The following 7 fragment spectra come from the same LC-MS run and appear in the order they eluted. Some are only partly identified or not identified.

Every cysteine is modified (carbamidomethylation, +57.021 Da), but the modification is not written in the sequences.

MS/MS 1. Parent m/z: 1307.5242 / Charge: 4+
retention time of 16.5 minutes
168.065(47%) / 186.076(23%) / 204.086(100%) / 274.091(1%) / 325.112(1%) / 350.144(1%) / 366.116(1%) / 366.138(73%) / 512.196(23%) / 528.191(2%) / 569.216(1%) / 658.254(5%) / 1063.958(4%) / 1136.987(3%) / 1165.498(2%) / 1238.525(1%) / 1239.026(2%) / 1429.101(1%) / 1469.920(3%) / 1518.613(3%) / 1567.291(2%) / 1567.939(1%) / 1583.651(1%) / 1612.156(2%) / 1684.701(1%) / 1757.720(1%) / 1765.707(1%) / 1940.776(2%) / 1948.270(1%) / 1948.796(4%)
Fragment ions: no assignments
Peptide call: unidentified

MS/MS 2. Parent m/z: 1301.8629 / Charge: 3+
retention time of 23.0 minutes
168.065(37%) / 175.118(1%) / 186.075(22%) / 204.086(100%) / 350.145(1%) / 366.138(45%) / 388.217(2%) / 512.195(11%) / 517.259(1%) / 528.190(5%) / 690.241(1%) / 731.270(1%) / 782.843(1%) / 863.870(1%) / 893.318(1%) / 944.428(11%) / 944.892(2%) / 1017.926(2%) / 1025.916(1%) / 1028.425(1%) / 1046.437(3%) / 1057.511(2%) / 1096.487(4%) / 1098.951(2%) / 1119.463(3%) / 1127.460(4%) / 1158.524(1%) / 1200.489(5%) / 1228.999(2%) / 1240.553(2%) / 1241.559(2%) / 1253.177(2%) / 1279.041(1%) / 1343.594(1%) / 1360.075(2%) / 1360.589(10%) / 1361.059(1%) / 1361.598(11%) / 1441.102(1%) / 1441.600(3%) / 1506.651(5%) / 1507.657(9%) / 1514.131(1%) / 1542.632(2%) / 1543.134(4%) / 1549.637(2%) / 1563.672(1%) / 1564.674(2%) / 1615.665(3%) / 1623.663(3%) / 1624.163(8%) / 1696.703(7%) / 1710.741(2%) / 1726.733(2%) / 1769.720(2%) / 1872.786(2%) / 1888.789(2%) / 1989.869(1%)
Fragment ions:
388.217 y4
517.259 y5
944.428 y9
1057.511 y10
1028.425 b9-NH3
168.065 HexNAc-2H2O oxonium
186.075 HexNAc-H2O oxonium
204.086 HexNAc oxonium
366.138 HexHexNAc oxonium
512.195 HexHexNAcFuc oxonium
528.190 Hex2HexNAc oxonium
1096.487 Y1++
1279.041 Y3++
1360.075 Y4++
1441.102 Y5++
1441.600 Y5++ isotope
Peptide call: WNNTGCQALPSQDEGPSK, glycosylated (about 1915 Da of glycan, composition uncertain)
Certainty: 90%

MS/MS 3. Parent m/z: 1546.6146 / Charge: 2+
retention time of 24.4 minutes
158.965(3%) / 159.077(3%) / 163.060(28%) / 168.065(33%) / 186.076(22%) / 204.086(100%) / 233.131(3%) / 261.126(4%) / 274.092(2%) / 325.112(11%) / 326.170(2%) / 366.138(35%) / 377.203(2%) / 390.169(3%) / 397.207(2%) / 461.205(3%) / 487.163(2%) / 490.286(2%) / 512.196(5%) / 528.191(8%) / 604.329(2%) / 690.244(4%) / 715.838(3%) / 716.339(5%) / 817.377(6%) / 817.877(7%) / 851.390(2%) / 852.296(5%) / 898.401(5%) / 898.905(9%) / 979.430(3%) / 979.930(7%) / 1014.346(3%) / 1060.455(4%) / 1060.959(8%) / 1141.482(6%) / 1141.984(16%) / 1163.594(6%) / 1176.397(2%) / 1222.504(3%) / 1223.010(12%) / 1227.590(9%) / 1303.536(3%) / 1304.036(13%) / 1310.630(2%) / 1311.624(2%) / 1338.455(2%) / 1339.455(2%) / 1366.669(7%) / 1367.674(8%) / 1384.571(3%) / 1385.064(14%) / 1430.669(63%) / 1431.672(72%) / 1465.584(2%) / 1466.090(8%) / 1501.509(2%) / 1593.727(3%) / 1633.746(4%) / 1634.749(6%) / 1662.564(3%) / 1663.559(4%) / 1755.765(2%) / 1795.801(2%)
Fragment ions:
377.203 y3
490.286 y4
604.329 y5
261.126 b2
390.169 b3
461.205 b4
851.390 b7
326.170 b3-CH4SO
397.207 b4-CH4SO
233.131 a2
168.065 HexNAc-2H2O oxonium
186.076 HexNAc-H2O oxonium
204.086 HexNAc oxonium
366.138 HexHexNAc oxonium
528.191 Hex2HexNAc oxonium
715.838 Y1++
817.377 Y2++
898.401 Y3++
979.430 Y4++
1060.455 Y5++
1227.590 Y0
1430.669 Y1
1633.746 Y2
1795.801 Y3
716.339 Y1++ isotope
817.877 Y2++ isotope
898.905 Y3++ isotope
979.930 Y4++ isotope
1060.959 Y5++ isotope
1431.672 Y1 isotope
1634.749 Y2 isotope
Peptide call: M(ox)LEAYNLTEK, glycosylated (about 1865 Da of glycan, composition uncertain)
Certainty: 90%

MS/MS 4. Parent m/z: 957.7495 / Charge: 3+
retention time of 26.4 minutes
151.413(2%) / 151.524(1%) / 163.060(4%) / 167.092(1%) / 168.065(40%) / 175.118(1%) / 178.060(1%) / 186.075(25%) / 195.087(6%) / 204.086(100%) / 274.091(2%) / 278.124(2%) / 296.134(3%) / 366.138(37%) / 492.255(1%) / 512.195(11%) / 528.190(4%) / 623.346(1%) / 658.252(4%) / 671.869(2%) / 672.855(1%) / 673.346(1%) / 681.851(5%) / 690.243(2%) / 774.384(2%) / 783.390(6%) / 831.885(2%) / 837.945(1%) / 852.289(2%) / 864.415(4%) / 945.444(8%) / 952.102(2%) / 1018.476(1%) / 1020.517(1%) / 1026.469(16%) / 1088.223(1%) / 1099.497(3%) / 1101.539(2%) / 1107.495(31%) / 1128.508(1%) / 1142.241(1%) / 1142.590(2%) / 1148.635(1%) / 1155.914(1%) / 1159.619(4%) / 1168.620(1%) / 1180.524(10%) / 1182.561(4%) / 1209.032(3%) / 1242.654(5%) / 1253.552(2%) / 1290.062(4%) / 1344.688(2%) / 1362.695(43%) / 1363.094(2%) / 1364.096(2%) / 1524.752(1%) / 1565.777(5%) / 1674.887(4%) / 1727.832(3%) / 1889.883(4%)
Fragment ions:
175.118 y1
195.087 b2
296.134 b3
623.346 b6
278.124 b3-H2O
492.255 b5-H2O
167.092 a2
168.065 HexNAc-2H2O oxonium
186.075 HexNAc-H2O oxonium
204.086 HexNAc oxonium
366.138 HexHexNAc oxonium
512.195 HexHexNAcFuc oxonium
528.190 Hex2HexNAc oxonium
681.851 Y1++
783.390 Y2++
864.415 Y3++
945.444 Y4++
1026.469 Y5++
1159.619 Y0
1362.695 Y1
1565.777 Y2
1727.832 Y3
1889.883 Y4
Peptide call: GHTLTLNFTR, glycosylated (about 1712 Da of glycan, composition uncertain)
Certainty: 90%

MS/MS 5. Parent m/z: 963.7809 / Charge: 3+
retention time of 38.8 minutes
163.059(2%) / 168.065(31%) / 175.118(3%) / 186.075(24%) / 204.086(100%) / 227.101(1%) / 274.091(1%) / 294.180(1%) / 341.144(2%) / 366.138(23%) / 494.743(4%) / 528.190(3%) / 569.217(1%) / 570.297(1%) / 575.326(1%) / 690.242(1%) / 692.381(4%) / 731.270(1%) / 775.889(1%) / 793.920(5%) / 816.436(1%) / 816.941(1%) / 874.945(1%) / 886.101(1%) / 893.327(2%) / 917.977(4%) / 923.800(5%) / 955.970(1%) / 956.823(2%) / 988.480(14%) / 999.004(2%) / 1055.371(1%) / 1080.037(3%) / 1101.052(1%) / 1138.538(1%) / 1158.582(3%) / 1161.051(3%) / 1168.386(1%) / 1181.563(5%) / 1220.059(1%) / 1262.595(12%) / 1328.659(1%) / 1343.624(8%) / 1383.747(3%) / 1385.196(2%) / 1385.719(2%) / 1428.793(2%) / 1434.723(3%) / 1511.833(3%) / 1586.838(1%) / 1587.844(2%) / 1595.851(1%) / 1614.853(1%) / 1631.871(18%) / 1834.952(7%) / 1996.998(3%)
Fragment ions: no assignments
Peptide call: no reliable match

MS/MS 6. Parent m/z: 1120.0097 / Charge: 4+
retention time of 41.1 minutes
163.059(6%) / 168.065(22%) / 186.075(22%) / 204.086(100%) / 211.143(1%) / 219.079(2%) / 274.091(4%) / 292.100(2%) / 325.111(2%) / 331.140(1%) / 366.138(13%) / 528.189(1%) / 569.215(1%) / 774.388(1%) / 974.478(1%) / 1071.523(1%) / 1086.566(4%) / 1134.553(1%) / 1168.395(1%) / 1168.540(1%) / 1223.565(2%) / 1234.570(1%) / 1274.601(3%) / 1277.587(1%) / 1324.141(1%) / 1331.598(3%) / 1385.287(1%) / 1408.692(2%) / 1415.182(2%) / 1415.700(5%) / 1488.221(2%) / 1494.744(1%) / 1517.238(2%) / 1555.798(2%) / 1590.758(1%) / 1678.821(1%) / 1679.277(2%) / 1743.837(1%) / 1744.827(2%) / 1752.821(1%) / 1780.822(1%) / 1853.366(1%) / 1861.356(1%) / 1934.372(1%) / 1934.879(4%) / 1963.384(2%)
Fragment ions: no assignments
Peptide call: no reliable match

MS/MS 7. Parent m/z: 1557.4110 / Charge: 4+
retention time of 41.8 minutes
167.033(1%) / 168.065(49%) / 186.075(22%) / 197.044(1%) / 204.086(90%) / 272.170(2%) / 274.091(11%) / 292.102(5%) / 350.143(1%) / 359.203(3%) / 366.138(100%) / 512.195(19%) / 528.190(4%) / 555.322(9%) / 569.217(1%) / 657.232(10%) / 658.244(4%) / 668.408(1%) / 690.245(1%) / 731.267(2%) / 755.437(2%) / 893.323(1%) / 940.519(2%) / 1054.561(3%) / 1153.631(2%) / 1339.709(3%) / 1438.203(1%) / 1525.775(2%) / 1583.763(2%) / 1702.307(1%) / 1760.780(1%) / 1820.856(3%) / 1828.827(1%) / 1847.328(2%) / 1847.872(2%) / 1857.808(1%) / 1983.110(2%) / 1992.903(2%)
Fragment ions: no assignments
Peptide call: unassigned

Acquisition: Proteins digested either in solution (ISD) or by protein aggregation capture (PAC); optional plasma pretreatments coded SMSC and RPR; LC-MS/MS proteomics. Enzymatic digestion was performed using trypsin. Fragmentation was done with HCD.